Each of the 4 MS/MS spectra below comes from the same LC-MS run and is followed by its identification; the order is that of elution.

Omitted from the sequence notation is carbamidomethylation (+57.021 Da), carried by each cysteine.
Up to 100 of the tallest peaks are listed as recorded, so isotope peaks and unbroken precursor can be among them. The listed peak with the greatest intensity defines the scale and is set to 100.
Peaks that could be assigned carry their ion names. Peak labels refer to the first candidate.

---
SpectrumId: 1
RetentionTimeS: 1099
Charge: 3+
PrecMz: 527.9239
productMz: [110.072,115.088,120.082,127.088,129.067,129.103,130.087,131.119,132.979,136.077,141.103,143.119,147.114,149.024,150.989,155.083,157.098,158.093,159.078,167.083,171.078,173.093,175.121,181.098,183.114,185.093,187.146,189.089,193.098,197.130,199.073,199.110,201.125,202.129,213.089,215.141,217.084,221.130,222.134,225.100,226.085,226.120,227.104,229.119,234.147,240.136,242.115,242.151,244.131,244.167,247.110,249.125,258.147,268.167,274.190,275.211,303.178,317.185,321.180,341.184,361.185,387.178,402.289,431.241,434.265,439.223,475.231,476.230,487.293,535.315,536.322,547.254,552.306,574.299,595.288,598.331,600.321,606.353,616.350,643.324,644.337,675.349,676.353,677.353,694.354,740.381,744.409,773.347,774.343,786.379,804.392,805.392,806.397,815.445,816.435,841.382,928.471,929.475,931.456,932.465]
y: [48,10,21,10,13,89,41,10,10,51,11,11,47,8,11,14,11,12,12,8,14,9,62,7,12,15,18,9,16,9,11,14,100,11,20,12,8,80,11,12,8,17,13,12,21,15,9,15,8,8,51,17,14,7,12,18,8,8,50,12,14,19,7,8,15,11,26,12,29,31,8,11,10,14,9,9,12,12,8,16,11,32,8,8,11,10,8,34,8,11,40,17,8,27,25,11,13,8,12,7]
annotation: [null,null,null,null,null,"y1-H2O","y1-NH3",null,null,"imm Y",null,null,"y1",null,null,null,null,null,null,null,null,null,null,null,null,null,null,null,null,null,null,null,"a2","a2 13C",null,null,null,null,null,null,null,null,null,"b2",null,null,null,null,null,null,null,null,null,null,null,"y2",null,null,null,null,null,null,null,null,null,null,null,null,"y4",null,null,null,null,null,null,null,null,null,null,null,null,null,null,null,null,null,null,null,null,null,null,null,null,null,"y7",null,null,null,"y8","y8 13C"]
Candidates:
- DLTTGYDSNQPDKK (confidence 0.90)
PTMs: none | Elemental formula: C66H104N18O27 | Calculated monoisotopic mass: 1580.7318 Da | Stretches of unproven order: D1-L2, T3-Y6, S8-Q10, P11-D12

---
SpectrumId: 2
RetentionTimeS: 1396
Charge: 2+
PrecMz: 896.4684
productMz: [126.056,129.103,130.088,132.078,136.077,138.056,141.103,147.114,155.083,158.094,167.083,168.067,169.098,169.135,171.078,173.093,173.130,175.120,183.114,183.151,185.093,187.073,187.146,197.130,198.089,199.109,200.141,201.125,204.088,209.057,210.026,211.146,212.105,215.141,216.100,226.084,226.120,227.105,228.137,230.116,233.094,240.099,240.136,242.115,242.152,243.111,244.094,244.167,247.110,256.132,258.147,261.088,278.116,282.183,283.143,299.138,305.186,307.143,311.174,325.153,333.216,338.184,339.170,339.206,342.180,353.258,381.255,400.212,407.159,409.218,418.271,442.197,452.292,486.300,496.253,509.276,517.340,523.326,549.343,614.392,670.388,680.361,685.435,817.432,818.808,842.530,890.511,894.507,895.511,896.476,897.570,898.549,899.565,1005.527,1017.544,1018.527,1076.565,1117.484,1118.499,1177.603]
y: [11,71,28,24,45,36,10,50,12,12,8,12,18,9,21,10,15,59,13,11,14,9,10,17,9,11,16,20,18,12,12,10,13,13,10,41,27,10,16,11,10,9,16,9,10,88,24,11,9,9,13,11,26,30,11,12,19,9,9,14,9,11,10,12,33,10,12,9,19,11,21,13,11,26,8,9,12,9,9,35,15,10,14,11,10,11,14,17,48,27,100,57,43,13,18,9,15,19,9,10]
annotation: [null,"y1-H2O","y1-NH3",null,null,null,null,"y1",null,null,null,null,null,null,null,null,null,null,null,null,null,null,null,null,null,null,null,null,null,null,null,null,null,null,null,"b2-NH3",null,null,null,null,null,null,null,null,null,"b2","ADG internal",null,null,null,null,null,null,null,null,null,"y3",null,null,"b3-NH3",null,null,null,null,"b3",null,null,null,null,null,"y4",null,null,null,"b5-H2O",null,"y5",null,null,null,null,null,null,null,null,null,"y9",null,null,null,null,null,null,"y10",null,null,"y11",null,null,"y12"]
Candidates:
- NQVTATTADGSTQVIGTK (confidence 0.99)
PTMs: none | Elemental formula: C73H126N22O30 | Calculated monoisotopic mass: 1790.9010 Da | Stretches of unproven order: N1-Q2, T4-T6, G10-Q13, G16-T17

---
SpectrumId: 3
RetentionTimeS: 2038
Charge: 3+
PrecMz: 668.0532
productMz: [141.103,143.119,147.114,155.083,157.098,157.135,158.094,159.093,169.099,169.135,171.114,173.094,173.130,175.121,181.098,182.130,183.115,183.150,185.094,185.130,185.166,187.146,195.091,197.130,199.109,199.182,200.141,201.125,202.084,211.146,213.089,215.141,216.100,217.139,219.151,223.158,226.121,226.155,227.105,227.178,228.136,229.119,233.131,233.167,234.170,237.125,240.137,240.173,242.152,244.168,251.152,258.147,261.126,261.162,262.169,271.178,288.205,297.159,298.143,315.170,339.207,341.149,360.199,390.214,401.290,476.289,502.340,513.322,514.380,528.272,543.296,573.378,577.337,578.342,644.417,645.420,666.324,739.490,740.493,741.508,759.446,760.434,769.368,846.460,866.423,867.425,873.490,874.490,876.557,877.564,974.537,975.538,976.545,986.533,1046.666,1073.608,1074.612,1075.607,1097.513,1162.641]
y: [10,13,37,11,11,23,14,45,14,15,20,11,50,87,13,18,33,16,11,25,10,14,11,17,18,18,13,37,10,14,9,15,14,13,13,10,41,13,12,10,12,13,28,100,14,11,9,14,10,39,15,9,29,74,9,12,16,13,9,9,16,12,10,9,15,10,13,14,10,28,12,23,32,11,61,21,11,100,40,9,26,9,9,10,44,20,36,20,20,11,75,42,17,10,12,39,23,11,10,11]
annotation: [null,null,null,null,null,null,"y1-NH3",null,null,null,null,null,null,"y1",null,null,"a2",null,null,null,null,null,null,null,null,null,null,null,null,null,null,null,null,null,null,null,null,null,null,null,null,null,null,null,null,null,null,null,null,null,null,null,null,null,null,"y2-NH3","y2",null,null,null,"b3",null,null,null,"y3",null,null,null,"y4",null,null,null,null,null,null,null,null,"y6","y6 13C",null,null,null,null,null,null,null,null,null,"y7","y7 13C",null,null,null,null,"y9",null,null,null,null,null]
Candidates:
- (-17.03)-QVKPYVEEGLHPQIIIR (confidence 0.99)
PTMs: cyclisation to pyroglutamate on the N-terminus | Elemental formula: C93H148N24O25 | Calculated monoisotopic mass: 2001.1047 Da | Stretches of unproven order: Q1-K3, P4-E8, G9-L10, P12-Q13

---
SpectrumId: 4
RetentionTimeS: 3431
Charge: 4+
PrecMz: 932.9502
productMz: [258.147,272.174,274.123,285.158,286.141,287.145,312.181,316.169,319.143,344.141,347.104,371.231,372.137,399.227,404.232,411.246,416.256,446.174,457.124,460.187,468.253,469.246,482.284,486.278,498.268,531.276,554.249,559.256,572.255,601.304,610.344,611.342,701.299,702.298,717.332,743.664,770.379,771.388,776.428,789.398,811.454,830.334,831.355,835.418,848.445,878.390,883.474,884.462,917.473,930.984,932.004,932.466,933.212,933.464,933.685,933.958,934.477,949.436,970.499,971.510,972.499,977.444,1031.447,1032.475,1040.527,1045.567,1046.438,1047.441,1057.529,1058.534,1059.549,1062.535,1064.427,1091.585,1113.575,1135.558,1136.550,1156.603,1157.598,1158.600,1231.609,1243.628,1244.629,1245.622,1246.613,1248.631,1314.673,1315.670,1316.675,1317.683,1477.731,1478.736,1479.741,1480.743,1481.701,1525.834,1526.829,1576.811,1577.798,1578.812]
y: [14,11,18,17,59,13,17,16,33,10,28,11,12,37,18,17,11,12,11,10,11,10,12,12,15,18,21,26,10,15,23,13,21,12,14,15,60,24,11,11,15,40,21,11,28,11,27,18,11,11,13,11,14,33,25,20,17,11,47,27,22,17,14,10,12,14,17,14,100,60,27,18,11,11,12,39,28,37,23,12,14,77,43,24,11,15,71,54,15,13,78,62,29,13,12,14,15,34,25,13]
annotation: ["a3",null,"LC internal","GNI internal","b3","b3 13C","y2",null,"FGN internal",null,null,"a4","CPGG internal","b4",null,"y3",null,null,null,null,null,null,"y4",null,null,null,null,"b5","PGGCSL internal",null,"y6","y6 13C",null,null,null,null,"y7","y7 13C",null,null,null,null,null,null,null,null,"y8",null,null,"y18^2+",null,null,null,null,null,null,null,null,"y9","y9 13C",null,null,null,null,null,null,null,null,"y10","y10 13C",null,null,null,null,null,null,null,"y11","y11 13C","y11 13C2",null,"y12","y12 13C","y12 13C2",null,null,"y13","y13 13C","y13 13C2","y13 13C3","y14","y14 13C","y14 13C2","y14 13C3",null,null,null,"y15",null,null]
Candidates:
- ADVLCPGGCSLEEFSVFGNIVYASVSSICGAAVHR (confidence 0.99)
PTMs: only the fixed ones | Elemental formula: C161H250N44O52S3 | Calculated monoisotopic mass: 3727.7433 Da | Stretches of unproven order: A1-V3, P6-F17, G18-I20, G30-A31, H34-R35

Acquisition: Species listed for the study: Rattus norvegicus and Cavia porcellus. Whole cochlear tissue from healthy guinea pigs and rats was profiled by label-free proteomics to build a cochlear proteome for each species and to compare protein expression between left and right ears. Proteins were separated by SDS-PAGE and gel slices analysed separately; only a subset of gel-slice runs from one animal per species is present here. Recorded for this sample: run type: fraction series; material: cochlea (whole tissue); health: healthy; extract: SDS-PAGE in-gel trypsin digest; fraction: gel slice 4. Protein digestion was performed with trypsin. Instrument: Q Exactive; fragmentation: HCD.